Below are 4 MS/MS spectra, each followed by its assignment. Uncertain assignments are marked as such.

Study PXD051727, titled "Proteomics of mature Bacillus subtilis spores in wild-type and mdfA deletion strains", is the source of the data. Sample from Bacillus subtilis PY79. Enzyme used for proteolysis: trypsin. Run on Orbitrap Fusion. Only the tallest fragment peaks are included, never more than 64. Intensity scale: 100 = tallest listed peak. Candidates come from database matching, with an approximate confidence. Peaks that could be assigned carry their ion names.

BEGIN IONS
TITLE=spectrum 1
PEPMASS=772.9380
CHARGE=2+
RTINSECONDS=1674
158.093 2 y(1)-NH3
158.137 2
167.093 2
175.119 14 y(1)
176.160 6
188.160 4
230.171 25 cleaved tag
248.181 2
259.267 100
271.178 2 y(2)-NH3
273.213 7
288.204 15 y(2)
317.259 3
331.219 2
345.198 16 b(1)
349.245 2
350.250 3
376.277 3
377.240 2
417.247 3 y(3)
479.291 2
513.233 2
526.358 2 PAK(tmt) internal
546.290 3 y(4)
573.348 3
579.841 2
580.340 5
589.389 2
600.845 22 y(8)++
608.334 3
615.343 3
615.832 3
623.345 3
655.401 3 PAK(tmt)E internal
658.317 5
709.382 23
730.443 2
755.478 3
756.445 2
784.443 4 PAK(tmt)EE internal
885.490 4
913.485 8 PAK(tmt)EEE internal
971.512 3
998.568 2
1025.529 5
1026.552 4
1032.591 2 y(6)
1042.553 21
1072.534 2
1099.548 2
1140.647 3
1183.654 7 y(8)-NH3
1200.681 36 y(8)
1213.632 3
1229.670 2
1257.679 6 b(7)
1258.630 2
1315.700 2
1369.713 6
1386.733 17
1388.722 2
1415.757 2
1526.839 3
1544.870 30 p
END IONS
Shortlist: {"(tmt)-DPAK(tmt)EEELR": "99%"}
Protein: Methionine--tRNA ligase (metG, P37465)

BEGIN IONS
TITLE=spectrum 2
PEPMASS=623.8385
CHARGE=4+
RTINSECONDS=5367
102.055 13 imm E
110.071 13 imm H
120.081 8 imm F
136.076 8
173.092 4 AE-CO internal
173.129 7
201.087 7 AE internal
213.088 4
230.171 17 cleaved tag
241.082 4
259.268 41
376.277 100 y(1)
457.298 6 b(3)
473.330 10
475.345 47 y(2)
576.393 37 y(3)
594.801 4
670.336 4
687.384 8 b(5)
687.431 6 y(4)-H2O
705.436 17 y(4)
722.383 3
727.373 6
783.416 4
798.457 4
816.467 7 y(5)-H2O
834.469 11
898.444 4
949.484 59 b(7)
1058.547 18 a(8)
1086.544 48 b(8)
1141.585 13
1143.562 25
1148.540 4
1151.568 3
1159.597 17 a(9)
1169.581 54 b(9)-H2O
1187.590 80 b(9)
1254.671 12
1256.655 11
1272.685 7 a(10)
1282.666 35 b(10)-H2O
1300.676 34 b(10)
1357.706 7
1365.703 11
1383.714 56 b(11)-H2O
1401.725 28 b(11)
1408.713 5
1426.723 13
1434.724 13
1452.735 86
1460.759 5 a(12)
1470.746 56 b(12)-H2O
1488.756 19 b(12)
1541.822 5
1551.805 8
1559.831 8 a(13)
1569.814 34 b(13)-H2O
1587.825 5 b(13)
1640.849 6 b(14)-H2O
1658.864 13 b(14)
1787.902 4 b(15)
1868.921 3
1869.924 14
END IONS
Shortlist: {"(tmt)-GAVTEFDHTLTSVAEETVK(tmt)": "99%"}
Protein: Methionine--tRNA ligase (metG, P37465)

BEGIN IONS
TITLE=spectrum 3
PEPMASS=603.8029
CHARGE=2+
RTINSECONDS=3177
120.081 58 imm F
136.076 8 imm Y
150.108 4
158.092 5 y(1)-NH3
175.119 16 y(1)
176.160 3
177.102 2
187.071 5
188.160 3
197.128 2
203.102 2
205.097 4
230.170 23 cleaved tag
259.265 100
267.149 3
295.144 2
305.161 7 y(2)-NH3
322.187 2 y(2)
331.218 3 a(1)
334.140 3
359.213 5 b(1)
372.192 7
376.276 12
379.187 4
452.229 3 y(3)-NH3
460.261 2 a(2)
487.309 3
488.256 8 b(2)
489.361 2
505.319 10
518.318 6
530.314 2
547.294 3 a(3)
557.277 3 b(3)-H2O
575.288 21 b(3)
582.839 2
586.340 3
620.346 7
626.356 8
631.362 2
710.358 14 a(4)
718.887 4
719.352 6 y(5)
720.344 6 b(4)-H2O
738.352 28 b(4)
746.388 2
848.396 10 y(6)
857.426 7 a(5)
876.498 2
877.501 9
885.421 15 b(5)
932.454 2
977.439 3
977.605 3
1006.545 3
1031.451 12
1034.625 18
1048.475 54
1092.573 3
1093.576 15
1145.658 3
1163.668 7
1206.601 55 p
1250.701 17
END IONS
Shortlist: {"(tmt)-EESYFFR": "99%"}
Protein: Methionine--tRNA ligase (metG, P37465)

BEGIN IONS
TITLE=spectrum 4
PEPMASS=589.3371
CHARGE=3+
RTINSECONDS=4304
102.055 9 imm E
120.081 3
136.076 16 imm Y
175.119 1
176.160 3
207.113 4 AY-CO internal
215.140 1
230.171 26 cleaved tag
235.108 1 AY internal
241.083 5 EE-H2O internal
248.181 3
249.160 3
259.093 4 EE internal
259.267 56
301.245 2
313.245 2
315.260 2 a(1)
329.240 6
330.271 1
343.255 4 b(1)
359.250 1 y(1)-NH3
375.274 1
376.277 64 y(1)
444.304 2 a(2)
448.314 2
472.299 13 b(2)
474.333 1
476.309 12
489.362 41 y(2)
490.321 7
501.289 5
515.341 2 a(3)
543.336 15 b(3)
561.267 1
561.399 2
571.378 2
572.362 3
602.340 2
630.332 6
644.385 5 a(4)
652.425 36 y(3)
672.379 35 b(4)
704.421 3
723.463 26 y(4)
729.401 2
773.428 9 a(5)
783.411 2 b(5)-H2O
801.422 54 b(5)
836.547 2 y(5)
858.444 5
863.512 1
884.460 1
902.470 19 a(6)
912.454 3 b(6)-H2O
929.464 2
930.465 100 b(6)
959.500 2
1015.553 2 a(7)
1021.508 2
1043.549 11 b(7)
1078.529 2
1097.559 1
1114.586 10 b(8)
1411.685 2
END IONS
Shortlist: {"(tmt)-LEAEEEIAYIK(tmt)": "50%", "(tmt)-IEAEEEIAYIK(tmt)": "50%"}
Leucine and isoleucine cannot be told apart here.